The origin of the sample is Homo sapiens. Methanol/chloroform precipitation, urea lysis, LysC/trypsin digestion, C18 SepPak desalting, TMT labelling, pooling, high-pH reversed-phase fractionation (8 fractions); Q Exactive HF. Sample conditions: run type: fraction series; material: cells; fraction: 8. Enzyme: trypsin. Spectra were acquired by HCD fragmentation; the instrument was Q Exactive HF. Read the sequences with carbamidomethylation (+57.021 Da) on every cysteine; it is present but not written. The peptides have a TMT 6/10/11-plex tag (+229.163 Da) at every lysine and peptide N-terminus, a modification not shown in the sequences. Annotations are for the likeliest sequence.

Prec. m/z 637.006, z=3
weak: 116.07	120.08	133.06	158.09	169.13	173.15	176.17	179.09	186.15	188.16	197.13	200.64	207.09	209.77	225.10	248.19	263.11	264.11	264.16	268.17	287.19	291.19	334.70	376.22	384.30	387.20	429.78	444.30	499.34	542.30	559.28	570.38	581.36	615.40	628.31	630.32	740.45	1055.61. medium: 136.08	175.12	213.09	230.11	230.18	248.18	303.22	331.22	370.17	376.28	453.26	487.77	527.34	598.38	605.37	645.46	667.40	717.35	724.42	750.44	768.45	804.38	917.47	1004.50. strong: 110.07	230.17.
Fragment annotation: y1 +R = 175.12, y3 +PD = 387.20, y5 +AT = 559.28, y6 +A = 630.32, y7 +S = 717.35, y8 +S = 804.38, y9 +I = 917.47, y10 +S = 1004.50, b1 +T = 331.22, b3 +PV = 527.34, b4 +A = 598.38, b5 +S(-h2o) = 667.40, b6 +T = 768.45, b7++ +H = 453.26, y1-NH3 = 158.09, y3-NH3 = 370.17, b6-H2O = 750.44, b8-H2O++ = 487.77, a1 = 303.22, a3 = 499.34, a4 = 570.38, a6 = 740.45, int PV-CO = 169.13, int PV = 197.13, int HS-H2O = 207.09, int PD = 213.09, int HS = 225.10, int SAA = 230.11, int PVA = 268.17, immonium H = 110.07, whole tag = 230.17
Assignment: TPVAS(-h2o)THSISSAATPDR
Confidence in the match: medium
Alternatives: TPVAST(-h2o)HSISSAATPDR (very low)
Positional isomers that this scan does not fully resolve.
Protein: MAP/microtubule affinity-regulating kinase 3 (MARK3, P27448)
Location: 536-552
Precursor neutral mass: 1907.996 Da